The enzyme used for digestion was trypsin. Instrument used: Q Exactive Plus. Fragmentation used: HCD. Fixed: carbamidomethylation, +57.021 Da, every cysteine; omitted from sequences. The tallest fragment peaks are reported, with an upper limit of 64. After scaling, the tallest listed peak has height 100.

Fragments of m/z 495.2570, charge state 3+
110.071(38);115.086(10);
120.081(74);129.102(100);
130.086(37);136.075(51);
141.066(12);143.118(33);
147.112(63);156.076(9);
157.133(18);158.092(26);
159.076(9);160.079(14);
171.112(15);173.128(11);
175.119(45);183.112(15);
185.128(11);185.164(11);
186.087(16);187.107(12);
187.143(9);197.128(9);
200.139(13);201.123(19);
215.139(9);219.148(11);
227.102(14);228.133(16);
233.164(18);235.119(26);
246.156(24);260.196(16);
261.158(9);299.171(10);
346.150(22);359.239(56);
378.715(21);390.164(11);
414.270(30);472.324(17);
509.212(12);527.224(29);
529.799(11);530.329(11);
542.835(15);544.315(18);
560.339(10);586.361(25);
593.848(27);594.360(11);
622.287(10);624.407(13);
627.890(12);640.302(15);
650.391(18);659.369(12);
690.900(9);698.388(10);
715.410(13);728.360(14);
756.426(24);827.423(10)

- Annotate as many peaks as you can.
  359.239: y3, 136.075: Y immonium, 175.119: y1, 110.071: H immonium, 527.224: b4, 158.092: y1-NH3, 235.119: b2, 586.361: y5, 246.156: y2, 346.150: b3-H2O, 472.324: y4, 640.302: b5, 715.410: y6, 509.212: b4-H2O, 390.164: internal-PEY, 827.423: y7-NH3, 698.388: y6-NH3

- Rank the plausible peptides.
  HPEYIEENILAR (prob. 0.99)

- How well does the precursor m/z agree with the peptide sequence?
  Theoretical m/z 495.2562; mass error +1.7 ppm.

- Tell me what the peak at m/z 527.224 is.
  The ion observed at m/z 527.224 is b4. It represents the first 4 residues (HPEY), charge 1+.

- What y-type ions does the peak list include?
  y1, y2, y3, y4, y5 and y6.